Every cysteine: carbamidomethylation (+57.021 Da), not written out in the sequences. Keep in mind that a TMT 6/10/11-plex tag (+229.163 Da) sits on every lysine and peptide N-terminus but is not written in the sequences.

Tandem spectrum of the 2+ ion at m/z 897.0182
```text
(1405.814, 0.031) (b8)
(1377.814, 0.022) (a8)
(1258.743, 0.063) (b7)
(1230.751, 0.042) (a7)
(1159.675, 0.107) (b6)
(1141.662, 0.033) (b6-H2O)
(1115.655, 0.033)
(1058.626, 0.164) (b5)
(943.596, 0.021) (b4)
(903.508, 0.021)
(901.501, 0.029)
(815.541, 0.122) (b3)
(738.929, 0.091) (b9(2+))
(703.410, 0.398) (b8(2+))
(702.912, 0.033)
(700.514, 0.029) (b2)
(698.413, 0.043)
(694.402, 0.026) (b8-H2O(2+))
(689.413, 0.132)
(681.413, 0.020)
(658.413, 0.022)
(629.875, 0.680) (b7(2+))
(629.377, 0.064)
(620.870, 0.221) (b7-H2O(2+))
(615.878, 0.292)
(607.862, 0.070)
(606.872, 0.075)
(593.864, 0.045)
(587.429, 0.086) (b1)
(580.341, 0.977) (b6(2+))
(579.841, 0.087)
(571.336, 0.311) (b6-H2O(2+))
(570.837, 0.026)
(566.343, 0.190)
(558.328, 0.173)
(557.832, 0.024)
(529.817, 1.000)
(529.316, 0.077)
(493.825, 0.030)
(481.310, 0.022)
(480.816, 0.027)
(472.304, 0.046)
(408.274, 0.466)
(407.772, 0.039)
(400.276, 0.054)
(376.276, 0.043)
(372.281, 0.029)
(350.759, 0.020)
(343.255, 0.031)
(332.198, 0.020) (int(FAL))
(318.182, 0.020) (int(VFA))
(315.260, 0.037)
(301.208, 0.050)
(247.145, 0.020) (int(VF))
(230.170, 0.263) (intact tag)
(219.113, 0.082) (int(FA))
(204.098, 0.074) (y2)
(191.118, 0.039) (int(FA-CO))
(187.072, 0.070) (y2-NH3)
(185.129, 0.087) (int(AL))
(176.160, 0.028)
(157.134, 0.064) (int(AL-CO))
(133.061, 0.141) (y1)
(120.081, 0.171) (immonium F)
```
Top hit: KLDQDTVFALAN
Conf.: 0.99
Competing matches: none found
PTMs: only the fixed ones
Molecular formula: C75[13C]8H135N17[15N]2O24
Monoisotopic mass: 1792.0136 Da
Matched intensity: 57%
Cleavages seen: 11 of 11
Measured neutral mass: 1792.022 Da
Specificity: one end was not made by the enzyme
Residues whose order the peaks leave open: none

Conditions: The sample derives from Mus musculus. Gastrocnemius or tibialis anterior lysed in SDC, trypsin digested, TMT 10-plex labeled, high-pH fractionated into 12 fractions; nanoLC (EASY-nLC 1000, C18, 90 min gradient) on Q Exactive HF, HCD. Proteolytic enzyme: trypsin. The instrument used was Q Exactive HF.